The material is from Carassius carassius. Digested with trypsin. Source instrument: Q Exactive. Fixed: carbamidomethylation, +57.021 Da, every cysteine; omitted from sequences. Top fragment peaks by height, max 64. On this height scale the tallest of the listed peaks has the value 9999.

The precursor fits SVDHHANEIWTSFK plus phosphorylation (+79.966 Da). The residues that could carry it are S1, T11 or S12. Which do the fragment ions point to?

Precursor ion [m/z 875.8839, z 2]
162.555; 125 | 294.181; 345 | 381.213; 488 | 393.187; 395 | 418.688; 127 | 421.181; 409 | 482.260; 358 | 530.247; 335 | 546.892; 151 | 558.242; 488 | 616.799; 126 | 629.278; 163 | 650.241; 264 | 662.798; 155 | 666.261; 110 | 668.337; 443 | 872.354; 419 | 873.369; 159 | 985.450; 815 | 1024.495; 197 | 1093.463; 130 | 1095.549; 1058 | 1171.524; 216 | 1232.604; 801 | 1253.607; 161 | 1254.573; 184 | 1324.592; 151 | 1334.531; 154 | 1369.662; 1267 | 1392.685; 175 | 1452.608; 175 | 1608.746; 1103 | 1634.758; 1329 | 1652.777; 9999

The peptide is S(ph)VDHHANEIWTSFK; the site is S1. For y9 at 1095.549, y10 at 1232.604 and y11 at 1369.662, S1 gives a match and placement on T11 gives none. A fit to y9 at 1095.549, y10 at 1232.604 and y11 at 1369.662 is obtained with S1 and not with S12.

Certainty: confident
Matched peaks:
294.181	y2 +FK
381.213	y3 +S
482.260	y4 +T
668.337	y5 +W
1095.549	y9
1232.604	y10 +H
616.799	y10²⁺
1369.662	y11 +H
421.181	b4-H3PO4
558.242	b5-H3PO4
629.278	b6-H3PO4
985.450	b9-H3PO4
1171.524	b10-H3PO4